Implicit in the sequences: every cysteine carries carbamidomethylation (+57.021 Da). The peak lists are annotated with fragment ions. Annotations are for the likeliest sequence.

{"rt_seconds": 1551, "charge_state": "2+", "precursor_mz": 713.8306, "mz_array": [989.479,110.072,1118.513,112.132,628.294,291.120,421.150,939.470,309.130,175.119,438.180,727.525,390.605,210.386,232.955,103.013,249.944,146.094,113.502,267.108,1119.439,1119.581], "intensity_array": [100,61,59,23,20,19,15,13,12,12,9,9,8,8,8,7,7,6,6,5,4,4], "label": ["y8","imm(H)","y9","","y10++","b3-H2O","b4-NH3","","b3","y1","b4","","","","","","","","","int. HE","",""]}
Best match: GNHEGCIEQINR
ID confidence: probable, 90%
Theoretical neutral mass: 1425.6419 Da
Mass error: +3.3 ppm
Intensity explained: 75%
Bond coverage: 4 of 11
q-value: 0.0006
From protein: Trans-2-enoyl-CoA reductase [NADH] (fabV, S5ZPF0)
Precursor neutral mass: 1425.647 Da
Stretches of unproven order: G1-N2, G5-N11

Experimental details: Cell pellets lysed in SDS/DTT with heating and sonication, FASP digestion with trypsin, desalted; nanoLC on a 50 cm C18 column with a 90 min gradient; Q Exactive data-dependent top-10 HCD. Conditions of this sample: organism: Treponema pedis; material: cell pellet. Proteins were digested with trypsin. Acquired on Q Exactive.